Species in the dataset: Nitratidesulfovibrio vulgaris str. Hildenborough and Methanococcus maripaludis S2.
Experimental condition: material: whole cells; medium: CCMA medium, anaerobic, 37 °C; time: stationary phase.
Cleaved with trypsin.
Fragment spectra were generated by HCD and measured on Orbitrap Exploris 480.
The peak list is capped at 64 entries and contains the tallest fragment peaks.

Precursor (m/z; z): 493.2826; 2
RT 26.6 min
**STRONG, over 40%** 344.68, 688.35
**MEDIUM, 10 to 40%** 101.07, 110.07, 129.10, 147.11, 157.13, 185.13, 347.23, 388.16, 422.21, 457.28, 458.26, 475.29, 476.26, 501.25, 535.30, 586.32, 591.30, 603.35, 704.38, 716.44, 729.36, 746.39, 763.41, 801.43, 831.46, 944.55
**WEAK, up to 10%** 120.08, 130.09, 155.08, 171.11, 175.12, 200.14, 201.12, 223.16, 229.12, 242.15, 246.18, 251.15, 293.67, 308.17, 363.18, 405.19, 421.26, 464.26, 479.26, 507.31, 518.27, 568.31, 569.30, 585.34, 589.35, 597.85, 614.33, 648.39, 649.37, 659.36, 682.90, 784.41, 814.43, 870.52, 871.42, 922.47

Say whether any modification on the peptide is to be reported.
No, none.

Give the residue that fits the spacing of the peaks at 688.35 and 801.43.
Observed difference: 113.08. Matching residue: leucine or isoleucine (L/I). Residue mass: 113.08.

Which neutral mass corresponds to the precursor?
984.551 Da, the result of (m/z minus 1.00728) times 2.

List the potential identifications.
{"ALLPGMVER": "confident"}

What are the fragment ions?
{"y1": 175.12, "y5": 591.30, "y6": 688.35, "y6(2+)": 344.68, "y7": 801.43, "b2": 185.13, "y7-NH3": 784.41, "a2": 157.13}
Another precursor seems to contribute: NGIHIIDLQQTVK, charge 3, m/z 493.62; its peaks: y1 147.11, y2 246.18, y3 347.23, b4 422.21, y4 475.29, b5 535.30, y5 603.35, b6 648.39, b7 763.41, y7 831.46, y8 944.55